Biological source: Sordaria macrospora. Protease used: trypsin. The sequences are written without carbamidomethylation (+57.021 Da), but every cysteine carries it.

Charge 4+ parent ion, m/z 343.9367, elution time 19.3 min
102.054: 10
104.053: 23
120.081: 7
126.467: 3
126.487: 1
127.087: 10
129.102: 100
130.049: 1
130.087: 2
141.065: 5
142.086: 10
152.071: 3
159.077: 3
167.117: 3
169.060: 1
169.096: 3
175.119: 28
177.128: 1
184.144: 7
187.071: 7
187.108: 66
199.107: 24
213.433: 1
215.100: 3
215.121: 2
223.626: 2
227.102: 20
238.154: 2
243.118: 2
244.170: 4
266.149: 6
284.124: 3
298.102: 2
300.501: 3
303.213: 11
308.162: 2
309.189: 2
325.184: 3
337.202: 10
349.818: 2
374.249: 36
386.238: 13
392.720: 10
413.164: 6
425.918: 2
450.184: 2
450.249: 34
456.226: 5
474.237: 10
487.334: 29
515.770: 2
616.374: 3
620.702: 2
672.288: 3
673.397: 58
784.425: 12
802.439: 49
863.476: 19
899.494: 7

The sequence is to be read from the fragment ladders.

The neutral mass of the precursor (m/z 343.9367, 4+) is 1371.718 Da.

y series, C-terminal end first, starting from the mass of water plus a proton (19.018):
y1 175.119: +156.101 = R
y2 303.213: +128.094 = K
y3 374.249: +71.036 = A
y4 487.334: +113.085 = L/I
y5 616.374: +129.040 = E
y6 673.397: +57.023 = G
y7 802.439: +129.042 = E
y8 899.494: +97.055 = P
The gap from the last y ion to the whole peptide (MH+) is 473.23, which corresponds to a gap that this step does not resolve

b series read N-terminus first; origin at a proton (1.007):
b2 215.100: +214.093 = a gap, perhaps D + V
b4 474.237: +259.137 = a gap, perhaps K + M

Result: [214.093][259.137]PEGELAKR, incomplete where a mass is shown. Each L may be isoleucine.

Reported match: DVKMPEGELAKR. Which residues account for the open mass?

The gap of 214.093 is DV, calculated 214.095.
The gap of 259.137 is KM, calculated 259.135.
Whole peptide: calculated 1371.718 Da, measured 1371.718.

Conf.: 99%
Identified fragments: 102.054 immonium E | 104.053 immonium M | 159.077 EG-CO internal | 169.060 EG-H2O internal | 175.119 y(1) | 187.071 EG internal | 187.108 a(2) | 199.107 PE-CO internal | 215.100 b(2) | 227.102 PE internal | 244.170 y(4)++ | 284.124 PEG internal | 300.501 y(8)+++ | 303.213 y(2) | 325.184 b(3)-H2O | 337.202 y(6)++ | 374.249 y(3) | 392.720 y(7)-H2O++ | 413.164 PEGE internal | 450.249 y(8)++ | 456.226 b(4)-H2O | 474.237 b(4) | 487.334 y(4) | 515.770 y(9)++ | 616.374 y(5) | 673.397 y(6) | 784.425 y(7)-H2O | 802.439 y(7) | 899.494 y(8)